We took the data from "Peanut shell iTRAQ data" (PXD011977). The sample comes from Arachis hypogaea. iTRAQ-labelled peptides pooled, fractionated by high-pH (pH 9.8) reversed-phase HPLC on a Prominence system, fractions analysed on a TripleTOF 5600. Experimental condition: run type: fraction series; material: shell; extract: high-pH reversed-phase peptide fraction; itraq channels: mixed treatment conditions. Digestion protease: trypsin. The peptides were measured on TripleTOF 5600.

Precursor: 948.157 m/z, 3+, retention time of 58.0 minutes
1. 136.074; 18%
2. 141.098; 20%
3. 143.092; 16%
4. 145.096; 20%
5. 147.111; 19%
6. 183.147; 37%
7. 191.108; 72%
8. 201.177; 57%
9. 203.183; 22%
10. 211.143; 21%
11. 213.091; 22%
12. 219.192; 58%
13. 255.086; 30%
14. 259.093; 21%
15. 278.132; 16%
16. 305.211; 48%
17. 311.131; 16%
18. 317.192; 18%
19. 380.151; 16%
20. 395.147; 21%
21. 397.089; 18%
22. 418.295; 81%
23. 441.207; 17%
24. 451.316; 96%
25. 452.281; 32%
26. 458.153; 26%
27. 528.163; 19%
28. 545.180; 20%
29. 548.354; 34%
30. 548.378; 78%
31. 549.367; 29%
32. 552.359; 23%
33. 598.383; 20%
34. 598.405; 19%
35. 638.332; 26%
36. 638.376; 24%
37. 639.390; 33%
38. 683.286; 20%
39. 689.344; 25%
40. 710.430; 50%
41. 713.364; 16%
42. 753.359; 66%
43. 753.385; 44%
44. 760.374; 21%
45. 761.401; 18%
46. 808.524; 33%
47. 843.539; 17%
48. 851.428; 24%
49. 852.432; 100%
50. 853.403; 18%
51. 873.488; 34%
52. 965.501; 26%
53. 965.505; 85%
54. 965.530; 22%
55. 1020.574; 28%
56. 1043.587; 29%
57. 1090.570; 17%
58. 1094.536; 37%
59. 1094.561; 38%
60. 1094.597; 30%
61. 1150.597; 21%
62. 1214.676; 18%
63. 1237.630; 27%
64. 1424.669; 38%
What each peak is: 136.074 (imm(Y)), 305.211 (whole tag), 451.316 (y1), 452.281 (b1), 552.359 (y2), 638.332 (b3), 639.390 (y3), 710.430 (y4), 753.385 (b4), 852.432 (b5), 965.530 (b6), 1043.587 (y7), 1094.561 (b7), 1424.669 (b11)
Best match: [iTRAQ8plex]-FADDVIEASDGIVYFSVASTK[iTRAQ8plex] [almost certain, 99%]
PTMs: an iTRAQ 8-plex tag on the N-terminus and an iTRAQ 8-plex tag on K21; Calculated monoisotopic mass: 2841.4898 Da; Cleavages seen: 12 of 20; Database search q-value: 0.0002; Precursor neutral mass: 2841.449 Da; Order not shown by the fragments: A2-D3, A8-G11, I12-Y14, F15-V17